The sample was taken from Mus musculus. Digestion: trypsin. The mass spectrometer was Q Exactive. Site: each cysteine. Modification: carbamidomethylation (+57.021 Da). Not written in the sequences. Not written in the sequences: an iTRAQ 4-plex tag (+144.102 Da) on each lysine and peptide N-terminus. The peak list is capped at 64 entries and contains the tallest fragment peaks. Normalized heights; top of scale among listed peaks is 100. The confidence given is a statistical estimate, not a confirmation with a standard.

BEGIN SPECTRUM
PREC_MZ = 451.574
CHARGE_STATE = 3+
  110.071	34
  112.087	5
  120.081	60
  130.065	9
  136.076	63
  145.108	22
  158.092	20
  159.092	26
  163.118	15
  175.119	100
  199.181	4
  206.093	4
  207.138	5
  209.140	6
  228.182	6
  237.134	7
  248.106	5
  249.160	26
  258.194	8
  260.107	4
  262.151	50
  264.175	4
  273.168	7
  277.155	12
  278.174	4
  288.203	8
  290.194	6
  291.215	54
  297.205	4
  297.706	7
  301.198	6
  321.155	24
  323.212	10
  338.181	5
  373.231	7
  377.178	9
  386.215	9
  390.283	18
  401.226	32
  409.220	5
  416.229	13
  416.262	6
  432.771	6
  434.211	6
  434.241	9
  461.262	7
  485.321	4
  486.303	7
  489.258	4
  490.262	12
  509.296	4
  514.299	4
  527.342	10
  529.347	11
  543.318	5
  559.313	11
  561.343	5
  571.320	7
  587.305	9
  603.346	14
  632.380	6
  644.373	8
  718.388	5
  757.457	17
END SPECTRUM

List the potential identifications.
1. GAQWYLIDSR, probability 99%

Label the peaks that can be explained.
imm. R-NH3 112.087
imm. Y 136.076
whole tag 145.108
y1-NH3 158.092
imm. W 159.092
y1 175.119
y2 262.151
b2 273.168
a3 373.231
y3 377.178
b3 401.226
y4 490.262
a4 559.313
b4 587.305
y5 603.346

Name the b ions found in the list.
b2, b3 and b4.

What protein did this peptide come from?
Ubiquitin carboxyl-terminal hydrolase 4 (Usp4, P35123), residues 31 to 40.

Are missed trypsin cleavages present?
Missed sites: 0.

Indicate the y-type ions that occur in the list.
y1, y2, y3, y4 and y5.